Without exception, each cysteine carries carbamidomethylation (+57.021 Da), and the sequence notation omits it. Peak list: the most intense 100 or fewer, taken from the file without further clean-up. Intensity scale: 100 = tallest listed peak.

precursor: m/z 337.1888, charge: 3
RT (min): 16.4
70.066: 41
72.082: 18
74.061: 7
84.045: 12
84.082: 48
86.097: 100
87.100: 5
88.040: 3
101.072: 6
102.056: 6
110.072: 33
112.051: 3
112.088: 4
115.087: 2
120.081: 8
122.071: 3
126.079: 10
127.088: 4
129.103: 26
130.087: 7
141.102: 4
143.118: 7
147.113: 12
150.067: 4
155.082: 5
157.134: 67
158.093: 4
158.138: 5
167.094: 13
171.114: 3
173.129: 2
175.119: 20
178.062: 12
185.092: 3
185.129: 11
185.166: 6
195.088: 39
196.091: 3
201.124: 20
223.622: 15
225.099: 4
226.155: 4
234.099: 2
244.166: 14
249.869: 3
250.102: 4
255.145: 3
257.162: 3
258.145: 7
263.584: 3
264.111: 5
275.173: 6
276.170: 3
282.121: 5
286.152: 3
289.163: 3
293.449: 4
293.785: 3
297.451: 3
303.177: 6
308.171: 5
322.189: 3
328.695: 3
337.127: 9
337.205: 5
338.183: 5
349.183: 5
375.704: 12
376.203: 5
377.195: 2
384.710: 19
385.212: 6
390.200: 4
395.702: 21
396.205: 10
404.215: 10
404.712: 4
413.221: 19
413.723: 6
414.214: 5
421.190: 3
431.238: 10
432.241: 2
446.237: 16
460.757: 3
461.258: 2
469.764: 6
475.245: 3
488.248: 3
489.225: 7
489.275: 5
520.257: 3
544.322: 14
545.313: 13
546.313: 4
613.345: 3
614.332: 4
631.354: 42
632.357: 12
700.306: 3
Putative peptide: ALGHSIQQR [almost certain, 99%]
PTMs: none | Calculated monoisotopic mass: 1008.5465 Da | Mass error: -1.9 ppm | Matched intensity: 57% | Cleavages seen: 8 of 8 | Neutral mass: 1008.545 Da
Explained peaks:
84.045: immonium Q-17
86.097: immonium L/I
87.100: immonium L/I isotope
101.072: immonium Q
110.072: immonium H
112.088: immonium R-17
143.118: internal-LG-28
157.134: a2
158.093: y1-17
158.138: a2 isotope
167.094: internal-GH-28
171.114: internal-LG
173.129: internal-SI-28
175.119: y1
185.129: b2
195.088: internal-GH
196.091: internal-GH isotope
201.124: internal-SI
225.099: internal-HS
264.111: internal-GHS-18
282.121: internal-GHS
286.152: y2-17
303.177: y2
308.171: internal-LGH
338.183: internal-HSI
375.704: y6-18^2
376.203: y6-18^2 isotope
384.710: y6^2
385.212: y6^2 isotope
404.215: y7-18^2
413.221: y7^2
413.723: y7^2 isotope
414.214: y3-17
431.238: y3
432.241: y3 isotope
460.757: y8-18^2
461.258: y8-18^2 isotope
469.764: y8^2
544.322: y4
613.345: y5-18
614.332: y5-17
631.354: y5
632.357: y5 isotope

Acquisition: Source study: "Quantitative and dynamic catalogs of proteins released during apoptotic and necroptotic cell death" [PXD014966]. Sample species: Homo sapiens. Recorded for this sample: time: 7 h; method: label-free. Proteins were proteolysed with trypsin. Fragmentation used: HCD.